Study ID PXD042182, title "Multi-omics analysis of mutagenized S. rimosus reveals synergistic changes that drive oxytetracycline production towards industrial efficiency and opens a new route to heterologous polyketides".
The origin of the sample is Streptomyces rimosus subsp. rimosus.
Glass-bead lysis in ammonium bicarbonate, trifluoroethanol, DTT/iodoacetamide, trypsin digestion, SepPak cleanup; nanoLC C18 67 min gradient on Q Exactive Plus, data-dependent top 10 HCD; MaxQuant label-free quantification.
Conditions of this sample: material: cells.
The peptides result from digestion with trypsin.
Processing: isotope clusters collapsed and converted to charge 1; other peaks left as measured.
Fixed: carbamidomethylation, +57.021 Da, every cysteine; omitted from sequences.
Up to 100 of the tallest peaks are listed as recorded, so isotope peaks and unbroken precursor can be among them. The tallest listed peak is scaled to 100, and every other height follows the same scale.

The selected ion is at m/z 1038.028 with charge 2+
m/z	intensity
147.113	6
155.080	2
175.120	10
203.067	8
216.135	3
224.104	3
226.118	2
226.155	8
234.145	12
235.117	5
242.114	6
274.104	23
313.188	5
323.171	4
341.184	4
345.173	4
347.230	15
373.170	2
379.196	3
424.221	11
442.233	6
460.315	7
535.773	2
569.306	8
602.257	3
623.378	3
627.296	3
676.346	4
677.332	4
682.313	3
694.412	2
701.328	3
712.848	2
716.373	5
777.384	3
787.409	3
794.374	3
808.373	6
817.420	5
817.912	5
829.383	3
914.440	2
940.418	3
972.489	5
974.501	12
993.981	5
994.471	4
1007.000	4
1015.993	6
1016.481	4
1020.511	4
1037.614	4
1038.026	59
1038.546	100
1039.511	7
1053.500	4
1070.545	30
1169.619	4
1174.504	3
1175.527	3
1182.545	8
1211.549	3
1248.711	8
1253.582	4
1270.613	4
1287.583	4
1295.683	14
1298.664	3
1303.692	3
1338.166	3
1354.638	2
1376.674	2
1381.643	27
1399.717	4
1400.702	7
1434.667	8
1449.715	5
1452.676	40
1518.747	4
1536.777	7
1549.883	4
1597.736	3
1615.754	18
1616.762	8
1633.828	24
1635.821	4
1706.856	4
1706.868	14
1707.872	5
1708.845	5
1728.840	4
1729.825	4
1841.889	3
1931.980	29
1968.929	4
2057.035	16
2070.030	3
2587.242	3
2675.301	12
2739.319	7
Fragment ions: 147.113 is y1+, 234.145 is y2+, 347.230 is y3+, 460.315 is y4+, 623.378 is y5+, 694.412 is y6+, 1169.619 is y10+, 1298.664 is y11+, 1399.717 is y12+, 1536.777 is y13+, 1633.828 is y14+, 817.420 is y14++, 155.080 is b2+, 242.114 is b3+, 341.184 is b4+, 442.233 is b5+, 676.346 is b7+, 777.384 is b8+, 1053.500 is b10+, 1182.545 is b11+, 1253.582 is b12+, 627.296 is b12++, 1381.643 is b13+, 1452.676 is b14+, 1615.754 is b15+, 808.373 is b15++, 1728.840 is b16+, 1841.889 is b17+, 216.135 is y2-H2O+, 1518.747 is y13-H2O+, 224.104 is b3-H2O+, 323.171 is b4-H2O+, 424.221 is b5-H2O+, 682.313 is b13-H2O++, 1434.667 is b14-H2O+, 1597.736 is b15-H2O+, 313.188 is a4+, 1038.026 is precursor++, 1616.762 is b15+ M+1
Proposed sequence: PGSVTPHTEFEAQAYILSK (firm)
Modified residues: none; Theoretical neutral mass: 2074.0371 Da; Cleavages seen: 17 of 18; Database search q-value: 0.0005; Protein: Elongation factor Tu (tuf2, A0ABY3Z539); Taxon: Streptomyces rimosus; Order not fixed by the main ion series: P1-G2